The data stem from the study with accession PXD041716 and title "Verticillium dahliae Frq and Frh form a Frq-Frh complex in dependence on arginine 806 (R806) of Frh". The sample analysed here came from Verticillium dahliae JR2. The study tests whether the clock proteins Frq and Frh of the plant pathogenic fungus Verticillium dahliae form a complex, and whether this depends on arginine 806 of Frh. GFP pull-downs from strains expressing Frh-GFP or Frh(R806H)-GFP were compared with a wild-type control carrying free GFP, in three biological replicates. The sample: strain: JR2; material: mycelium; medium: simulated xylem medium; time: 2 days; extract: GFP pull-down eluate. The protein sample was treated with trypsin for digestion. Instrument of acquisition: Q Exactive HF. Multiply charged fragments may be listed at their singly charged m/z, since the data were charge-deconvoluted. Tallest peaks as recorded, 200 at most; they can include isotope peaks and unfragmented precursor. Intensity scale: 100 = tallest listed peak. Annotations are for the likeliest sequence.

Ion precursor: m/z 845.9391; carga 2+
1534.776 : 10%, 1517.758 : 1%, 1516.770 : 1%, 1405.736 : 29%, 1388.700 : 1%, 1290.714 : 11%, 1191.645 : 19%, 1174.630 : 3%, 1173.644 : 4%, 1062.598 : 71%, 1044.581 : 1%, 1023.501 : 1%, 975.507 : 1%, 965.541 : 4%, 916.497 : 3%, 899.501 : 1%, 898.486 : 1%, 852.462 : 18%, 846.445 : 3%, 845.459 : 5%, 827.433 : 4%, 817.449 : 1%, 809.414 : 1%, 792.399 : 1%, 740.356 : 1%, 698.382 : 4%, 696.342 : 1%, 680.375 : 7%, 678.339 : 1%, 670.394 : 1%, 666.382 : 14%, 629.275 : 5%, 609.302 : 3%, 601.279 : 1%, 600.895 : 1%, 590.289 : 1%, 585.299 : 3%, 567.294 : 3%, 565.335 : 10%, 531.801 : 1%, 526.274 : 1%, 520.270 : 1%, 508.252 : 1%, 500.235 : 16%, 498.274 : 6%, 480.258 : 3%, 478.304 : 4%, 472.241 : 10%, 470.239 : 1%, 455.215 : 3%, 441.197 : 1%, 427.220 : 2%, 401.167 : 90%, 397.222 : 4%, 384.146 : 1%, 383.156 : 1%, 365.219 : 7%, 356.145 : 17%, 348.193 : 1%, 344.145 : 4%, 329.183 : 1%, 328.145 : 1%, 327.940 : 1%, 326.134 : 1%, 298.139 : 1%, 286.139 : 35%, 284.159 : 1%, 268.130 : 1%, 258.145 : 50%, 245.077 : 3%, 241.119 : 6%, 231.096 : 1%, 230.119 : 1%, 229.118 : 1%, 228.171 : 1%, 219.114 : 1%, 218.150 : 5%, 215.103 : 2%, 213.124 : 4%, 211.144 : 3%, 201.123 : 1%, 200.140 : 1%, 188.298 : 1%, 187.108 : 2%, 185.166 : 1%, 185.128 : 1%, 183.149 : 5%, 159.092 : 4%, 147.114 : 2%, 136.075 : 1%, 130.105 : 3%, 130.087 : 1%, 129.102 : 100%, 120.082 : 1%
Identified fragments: 147.114 y1 +K, 218.150 y2 +A, 365.219 y3 +F, 478.304 y4 +L, 565.335 y5 +S, 666.382 y6 +T, 852.462 y7 +W, 965.541 y8 +I, 1062.598 y9 +P, 531.801 y9^2, 1191.645 y10 +E, 1290.714 y11 +V, 1405.736 y12 +D, 1534.776 y13 +E, 286.139 b2 +(cam)-VE, 401.167 b3 +D, 500.235 b4 +V, 629.275 b5 +E, 130.087 y1-NH3, 200.140 y2-H2O, 201.123 y2-NH3, 348.193 y3-NH3, 1044.581 y9-H2O, 1388.700 y12-NH3, 1516.770 y13-H2O, 268.130 b2-H2O, 383.156 b3-H2O, 129.102 a1, 258.145 a2, 472.241 a4, 601.279 a5, 183.149 internal-PI-CO, 187.108 internal-DV-CO, 211.144 internal-PI, 215.103 internal-DV, 219.114 internal-FA, 229.118 internal-VE, 245.077 internal-ED, 326.134 internal-EDV-H2O, 344.145 internal-EDV, 397.222 internal-PIW, 441.197 internal-DVEP, 498.274 internal-PIWT, 585.299 internal-PIWTS, 120.082 Imm-F, 159.092 Imm-W, 130.105 a1+i
Assignment: (cam)-VEDVEPIWTSLFAK (80%) or something else (20%)